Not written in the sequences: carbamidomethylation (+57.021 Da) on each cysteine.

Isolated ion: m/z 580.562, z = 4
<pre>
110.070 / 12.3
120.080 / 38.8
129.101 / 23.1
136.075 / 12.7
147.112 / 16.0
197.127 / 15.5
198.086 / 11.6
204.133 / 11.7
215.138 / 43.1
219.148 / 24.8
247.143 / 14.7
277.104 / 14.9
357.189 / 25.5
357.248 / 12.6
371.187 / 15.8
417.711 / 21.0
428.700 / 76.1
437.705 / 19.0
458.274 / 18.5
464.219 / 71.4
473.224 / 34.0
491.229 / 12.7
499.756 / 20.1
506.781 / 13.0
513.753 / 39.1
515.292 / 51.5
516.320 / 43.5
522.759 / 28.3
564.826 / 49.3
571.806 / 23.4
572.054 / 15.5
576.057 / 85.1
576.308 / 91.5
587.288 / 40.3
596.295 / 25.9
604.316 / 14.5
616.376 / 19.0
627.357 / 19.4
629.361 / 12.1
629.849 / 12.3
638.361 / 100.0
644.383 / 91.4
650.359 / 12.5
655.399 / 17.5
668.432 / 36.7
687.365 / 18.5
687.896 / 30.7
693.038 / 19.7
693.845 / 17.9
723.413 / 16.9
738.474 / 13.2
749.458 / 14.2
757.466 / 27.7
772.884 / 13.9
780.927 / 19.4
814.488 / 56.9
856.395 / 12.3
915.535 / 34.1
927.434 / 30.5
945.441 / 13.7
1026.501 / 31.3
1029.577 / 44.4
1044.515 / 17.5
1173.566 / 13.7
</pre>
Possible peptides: {"ELEHLHDAVFVNTGLQNVRK": "99%"}
PTMs: none
Formula: C102H163N31O31
Bonds covered: 13 of 19
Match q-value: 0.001
Protein's organism: Saccharomyces cerevisiae
Order taken from the database: E1-L2, E3-H6, N17-R19
Peak identities: [(110.070, "Imm-H"), (120.080, "Imm-F"), (129.101, "y1-H2O"), (147.112, "y1"), (215.138, "a2"), (219.148, "internal-VF-CO"), (247.143, "internal-VF"), (371.187, "b6-H2O^2"), (428.700, "b7-H2O^2"), (437.705, "b7^2"), (458.274, "y8^2"), (464.219, "b8-H2O^2"), (473.224, "b8^2"), (491.229, "b4-H2O"), (506.781, "y9-NH3^2"), (513.753, "b9-H2O^2"), (515.292, "y9^2"), (516.320, "y4"), (522.759, "b9^2"), (564.826, "y10^2"), (576.057, "precursor-H2O^4"), (576.308, "precursor-NH3^4"), (587.288, "b10-H2O^2"), (596.295, "b10^2"), (627.357, "y5-NH3"), (629.361, "y11-H2O^2"), (629.849, "y11-NH3^2"), (638.361, "y11^2"), (644.383, "y5"), (687.896, "y12^2"), (693.038, "y18^3"), (693.845, "b12-H2O^2"), (723.413, "y13^2"), (757.466, "y6"), (772.884, "b14-H2O^2"), (780.927, "y14^2"), (814.488, "y7"), (856.395, "b7-H2O"), (915.535, "y8"), (927.434, "b8-H2O"), (945.441, "b8"), (1026.501, "b9-H2O"), (1029.577, "y9"), (1044.515, "b9"), (1173.566, "b10-H2O")]

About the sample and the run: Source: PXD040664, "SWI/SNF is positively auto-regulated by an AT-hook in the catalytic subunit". The specimen is from Saccharomyces cerevisiae. Conditions of this sample: material: purified SWI/SNF complex bound to nucleosomes; treatment: BS3 crosslinking; dose: 115 uM BS3; time: 2 h crosslinking. The protease here was trypsin. Instrument used: LTQ Orbitrap Elite. Fragmentation used: HCD.